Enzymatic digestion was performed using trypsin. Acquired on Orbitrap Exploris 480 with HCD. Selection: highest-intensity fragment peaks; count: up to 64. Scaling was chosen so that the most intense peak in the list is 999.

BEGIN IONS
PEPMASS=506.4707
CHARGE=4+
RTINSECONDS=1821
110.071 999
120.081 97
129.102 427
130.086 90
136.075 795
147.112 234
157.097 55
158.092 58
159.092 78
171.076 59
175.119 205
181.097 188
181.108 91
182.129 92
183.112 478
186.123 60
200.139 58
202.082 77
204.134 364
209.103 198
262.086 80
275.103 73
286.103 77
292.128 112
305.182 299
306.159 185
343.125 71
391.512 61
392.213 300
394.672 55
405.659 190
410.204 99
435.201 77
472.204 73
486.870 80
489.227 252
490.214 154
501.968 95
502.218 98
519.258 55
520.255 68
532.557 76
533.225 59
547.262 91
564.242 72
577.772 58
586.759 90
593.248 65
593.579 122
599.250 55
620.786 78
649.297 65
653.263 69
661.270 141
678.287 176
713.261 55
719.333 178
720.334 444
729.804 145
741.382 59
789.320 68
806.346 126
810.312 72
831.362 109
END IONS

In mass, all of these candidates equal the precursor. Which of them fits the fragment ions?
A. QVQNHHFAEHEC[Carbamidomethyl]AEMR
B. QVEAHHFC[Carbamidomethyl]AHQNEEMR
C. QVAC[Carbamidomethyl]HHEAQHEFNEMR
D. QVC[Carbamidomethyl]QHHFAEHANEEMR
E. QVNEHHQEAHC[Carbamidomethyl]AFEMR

Chosen: B (QVEAHHFC[Carbamidomethyl]AHQNEEMR). Matching b and y ions: 4 for A, 12 for B, 4 for C, 6 for D and 4 for E.

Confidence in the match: 0.99
Explained peaks:
110.071,imm. H
120.081,imm. F
158.092,y1-NH3
175.119,y1
200.139,a2
306.159,y2
394.672,y6-H2O(2+)
410.204,b4-H2O
435.201,y3
472.204,y7(2+)
486.870,y11(3+)
501.968,p-H2O(4+)
502.218,p-NH3(4+)
532.557,y12(3+)
547.262,b5-H2O
564.242,y4
599.250,y14(3+)
661.270,y10(2+)
678.287,y5
729.804,y11(2+)
789.320,y6-NH3
806.346,y6